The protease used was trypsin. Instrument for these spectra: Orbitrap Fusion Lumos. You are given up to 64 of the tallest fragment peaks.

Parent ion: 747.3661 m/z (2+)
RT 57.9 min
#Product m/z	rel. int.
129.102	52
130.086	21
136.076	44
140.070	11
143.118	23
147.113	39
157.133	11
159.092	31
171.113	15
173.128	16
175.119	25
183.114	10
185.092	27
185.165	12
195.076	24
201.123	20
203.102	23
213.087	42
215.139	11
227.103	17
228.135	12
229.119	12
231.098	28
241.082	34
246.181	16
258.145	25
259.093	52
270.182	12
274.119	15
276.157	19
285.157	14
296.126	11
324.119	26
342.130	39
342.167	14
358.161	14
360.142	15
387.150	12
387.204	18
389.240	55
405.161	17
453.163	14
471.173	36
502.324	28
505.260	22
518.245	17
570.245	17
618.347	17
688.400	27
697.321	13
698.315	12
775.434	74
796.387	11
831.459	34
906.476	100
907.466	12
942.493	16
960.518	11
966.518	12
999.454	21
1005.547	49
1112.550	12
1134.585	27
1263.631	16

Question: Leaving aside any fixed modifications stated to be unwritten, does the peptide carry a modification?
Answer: Modifications to report: none.

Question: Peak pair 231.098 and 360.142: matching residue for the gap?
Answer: For a gap of 129.044, the match is glutamate (E), with residue mass 129.043.

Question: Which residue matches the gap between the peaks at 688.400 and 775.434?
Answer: Observed difference: 87.034. Matching residue: serine (S). Residue mass: 87.032.

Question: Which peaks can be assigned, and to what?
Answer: y1 147.113 | y2 276.157 | y3 389.240 | y4 502.324 | y5 688.400 | y6 775.434 | y7 906.476 | y8 1005.547 | y9 1134.585 | y10 1263.631 | b2 231.098 | b3 360.142 | y1-H2O 129.102 | y1-NH3 130.086 | y2-H2O 258.145 | b2-H2O 213.087 | b3-H2O 342.130 | b4-H2O 471.173 | b5-H2O 570.245 | a2 203.102 | internal-EV-CO 201.123 | internal-EV 229.119 | internal-EE-H2O 241.082 | internal-EE 259.093 | internal-SW 274.119 | internal-EEV 358.161 | internal-MSW-H2O 387.150 | internal-SWI 387.204 | internal-MSW 405.161 | internal-MSWI 518.245 | W immonium 159.092

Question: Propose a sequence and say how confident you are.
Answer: ETEEVMSWILEK
Assignment confidence: high, 99%

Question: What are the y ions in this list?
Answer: y1, y2, y3, y4, y5, y6, y7, y8, y9 and y10.

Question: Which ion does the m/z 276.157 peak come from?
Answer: m/z 276.157 represents y2, namely the last 2 residues (EK), charge 1+.

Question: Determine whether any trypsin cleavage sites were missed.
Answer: No, none.

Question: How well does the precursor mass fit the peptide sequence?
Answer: Expected m/z 747.3632; deviation +3.8 ppm.